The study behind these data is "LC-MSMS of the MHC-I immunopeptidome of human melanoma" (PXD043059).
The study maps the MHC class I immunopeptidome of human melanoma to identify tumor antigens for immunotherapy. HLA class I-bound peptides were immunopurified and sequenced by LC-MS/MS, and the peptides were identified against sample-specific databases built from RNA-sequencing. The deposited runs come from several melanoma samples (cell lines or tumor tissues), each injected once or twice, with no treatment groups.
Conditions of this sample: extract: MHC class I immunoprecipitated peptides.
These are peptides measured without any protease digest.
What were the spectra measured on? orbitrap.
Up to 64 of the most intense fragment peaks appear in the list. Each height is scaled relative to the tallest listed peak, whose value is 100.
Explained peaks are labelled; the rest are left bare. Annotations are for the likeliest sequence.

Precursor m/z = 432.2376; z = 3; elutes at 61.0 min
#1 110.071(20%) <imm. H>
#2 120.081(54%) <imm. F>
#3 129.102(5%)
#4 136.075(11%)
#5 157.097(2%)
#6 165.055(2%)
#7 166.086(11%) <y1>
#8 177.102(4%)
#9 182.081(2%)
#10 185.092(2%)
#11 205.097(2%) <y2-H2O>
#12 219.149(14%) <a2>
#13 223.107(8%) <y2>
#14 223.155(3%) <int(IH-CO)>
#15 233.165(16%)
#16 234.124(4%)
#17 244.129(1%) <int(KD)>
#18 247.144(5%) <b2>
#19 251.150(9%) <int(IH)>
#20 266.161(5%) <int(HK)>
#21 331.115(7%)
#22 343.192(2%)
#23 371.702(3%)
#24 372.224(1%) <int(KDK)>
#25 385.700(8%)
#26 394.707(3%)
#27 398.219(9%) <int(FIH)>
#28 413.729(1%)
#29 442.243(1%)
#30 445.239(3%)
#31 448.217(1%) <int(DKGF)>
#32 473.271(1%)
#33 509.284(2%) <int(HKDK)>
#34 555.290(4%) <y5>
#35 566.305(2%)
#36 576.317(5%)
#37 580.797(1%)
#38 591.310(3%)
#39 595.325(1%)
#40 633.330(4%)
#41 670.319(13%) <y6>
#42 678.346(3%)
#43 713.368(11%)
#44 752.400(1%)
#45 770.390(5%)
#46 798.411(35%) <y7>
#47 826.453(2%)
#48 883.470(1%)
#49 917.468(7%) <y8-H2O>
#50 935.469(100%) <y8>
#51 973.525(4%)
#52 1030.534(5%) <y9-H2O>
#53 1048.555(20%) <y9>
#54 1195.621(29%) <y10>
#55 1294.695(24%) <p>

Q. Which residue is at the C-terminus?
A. Phenylalanine, written F.

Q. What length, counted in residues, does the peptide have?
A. Length: 11 residues.

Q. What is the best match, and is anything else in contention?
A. VFIHKDKGFGF (99%)

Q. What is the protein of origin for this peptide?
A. Non-POU domain-containing octamer-binding protein (NONO, Q15233), residues 103 to 113.

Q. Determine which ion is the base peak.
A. Peak m/z 935.469 -> y8: the last 8 residues (HKDKGFGF), charge 1+.